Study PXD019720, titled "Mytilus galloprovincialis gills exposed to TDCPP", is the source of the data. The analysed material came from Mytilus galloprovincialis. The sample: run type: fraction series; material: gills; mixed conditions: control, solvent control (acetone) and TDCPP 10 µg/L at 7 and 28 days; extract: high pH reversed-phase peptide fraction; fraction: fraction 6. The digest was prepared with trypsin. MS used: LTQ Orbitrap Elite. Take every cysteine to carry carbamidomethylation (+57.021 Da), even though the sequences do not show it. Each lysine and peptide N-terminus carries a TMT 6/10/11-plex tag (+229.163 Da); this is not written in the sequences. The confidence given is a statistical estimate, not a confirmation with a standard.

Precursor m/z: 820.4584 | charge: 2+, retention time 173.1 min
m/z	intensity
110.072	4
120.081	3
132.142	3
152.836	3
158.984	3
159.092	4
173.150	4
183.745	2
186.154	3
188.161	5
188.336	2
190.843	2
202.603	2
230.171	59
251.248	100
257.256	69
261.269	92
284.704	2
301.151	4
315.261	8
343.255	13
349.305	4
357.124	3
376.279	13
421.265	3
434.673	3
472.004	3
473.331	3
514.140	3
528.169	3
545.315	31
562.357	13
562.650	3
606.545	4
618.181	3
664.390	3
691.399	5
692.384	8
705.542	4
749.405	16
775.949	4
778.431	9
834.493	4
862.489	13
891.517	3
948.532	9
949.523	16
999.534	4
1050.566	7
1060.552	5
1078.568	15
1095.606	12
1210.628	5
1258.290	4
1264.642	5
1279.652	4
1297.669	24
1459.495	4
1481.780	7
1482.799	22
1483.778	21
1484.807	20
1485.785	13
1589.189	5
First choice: ISDFGLSEWK
Confidence in the match: high
Modifications: only the fixed ones; Elemental formula: C71[13C]8H120N14[15N]2O21; Calculated mass: 1638.9023 Da; Error: -0.0 ppm; Protein: Receptor-interacting serine/threonine-protein kinase 1 (MGAL_10B040088, A0A8B6D6Q9); Location: 157-166; Measured neutral mass: 1638.902 Da; Residues the ladder does not order: none
Labelled peaks: 376.28 (y1), 562.36 (y2), 691.40 (y3), 778.43 (y4), 891.52 (y5), 948.53 (y6), 1095.61 (y7), 1210.63 (y8), 1297.67 (y9), 343.26 (b1), 545.32 (b3), 692.38 (b4), 749.41 (b5), 862.49 (b6), 949.52 (b7), 1078.57 (b8), 1264.64 (b9), 1279.65 (y9-H2O), 1060.55 (b8-H2O), 315.26 (a1), 664.39 (a4), 834.49 (a6), 1050.57 (a8), 120.08 (imm F), 159.09 (imm W), 230.17 (intact tag)